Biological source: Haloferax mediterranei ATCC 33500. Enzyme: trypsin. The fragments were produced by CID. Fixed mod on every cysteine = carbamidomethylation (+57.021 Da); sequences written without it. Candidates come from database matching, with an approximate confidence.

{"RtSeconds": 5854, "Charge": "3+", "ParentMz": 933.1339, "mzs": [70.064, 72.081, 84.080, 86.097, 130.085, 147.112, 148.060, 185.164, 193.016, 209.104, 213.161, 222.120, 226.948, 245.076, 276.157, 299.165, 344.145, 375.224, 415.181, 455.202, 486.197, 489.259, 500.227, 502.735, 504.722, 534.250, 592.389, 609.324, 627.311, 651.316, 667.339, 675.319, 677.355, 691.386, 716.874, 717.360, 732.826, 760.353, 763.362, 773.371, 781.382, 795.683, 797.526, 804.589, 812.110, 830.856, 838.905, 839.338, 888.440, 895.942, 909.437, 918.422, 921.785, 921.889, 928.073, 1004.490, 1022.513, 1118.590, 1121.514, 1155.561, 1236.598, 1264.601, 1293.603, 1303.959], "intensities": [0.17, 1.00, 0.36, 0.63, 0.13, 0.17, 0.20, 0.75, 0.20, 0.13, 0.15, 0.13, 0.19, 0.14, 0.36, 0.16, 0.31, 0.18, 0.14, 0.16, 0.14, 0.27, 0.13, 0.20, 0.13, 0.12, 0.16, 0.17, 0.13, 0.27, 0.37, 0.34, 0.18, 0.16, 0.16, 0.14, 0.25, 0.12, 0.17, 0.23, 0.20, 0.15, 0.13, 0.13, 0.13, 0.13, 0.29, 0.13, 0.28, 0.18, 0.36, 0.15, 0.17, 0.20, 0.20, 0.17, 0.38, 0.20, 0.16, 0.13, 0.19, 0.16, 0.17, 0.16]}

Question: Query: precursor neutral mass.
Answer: That works out to 2796.380 Da: (m/z − 1.00728) × 3.

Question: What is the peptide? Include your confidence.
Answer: LVPEHTLLDDEAVEDVLQEYNVEK
Probability correct: 99%

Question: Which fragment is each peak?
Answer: 147.112 = y1, 276.157 = y2, 375.224 = y3, 489.259 = y4, 781.382 = y6, 909.437 = y7, 1022.513 = y8, 1236.598 = y10, 1004.490 = y17(2+), 213.161 = b2, 677.355 = b6, 667.339 = b12(2+), 716.874 = b13(2+), 838.905 = b15(2+), 888.440 = b16(2+), 130.085 = y1-17, 763.362 = y6-18, 185.164 = a2, 245.076 = int(DE), 344.145 = int(LDD), 415.181 = int(DEAV), 70.064 = immonium P, 72.081 = immonium V, 84.080 = immonium K-17, 86.097 = immonium L/I